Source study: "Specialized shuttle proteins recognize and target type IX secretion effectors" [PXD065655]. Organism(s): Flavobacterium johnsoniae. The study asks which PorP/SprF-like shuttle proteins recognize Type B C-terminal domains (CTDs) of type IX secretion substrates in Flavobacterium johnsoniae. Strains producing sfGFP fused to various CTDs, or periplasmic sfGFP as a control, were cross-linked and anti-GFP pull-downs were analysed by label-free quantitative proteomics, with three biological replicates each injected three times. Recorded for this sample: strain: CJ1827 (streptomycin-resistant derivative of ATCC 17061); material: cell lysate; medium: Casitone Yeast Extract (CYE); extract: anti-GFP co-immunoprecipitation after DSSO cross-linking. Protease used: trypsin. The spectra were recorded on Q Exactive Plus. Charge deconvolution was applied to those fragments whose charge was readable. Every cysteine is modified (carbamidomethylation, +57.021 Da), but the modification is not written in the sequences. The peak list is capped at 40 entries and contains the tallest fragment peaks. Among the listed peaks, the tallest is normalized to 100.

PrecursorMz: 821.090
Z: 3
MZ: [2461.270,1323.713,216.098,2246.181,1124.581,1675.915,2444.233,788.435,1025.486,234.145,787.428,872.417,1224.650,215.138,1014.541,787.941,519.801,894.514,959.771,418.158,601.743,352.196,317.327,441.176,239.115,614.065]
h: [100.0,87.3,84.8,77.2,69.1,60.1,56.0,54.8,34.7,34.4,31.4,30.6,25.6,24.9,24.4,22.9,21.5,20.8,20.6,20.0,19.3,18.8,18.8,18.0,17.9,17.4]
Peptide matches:
#1 TNSDQQITHIVGEKETLYGLSK, probability 90%
Mods: none; Formula: C106H173N29O38; Monoisotopic mass: 2460.2496 Da; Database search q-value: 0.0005; Protein: Peptidoglycan-binding LysM (Fjoh_2378, A5FHB5); Taxon: Flavobacterium johnsoniae; Neutral mass: 2460.248 Da; Residues the ladder does not order: T1-N2, S3-D4, I7-T8, H9-I10, G12-E13, K14-L20, S21-K22
Identified fragments:
234.145 → y2+
519.801 → y9++
1224.650 → y11+
1323.713 → y12+
787.428 → y14++
894.514 → y16++
2246.181 → y20+
216.098 → b2+
418.158 → b4+
2461.270 → prec+
352.196 → internal ITH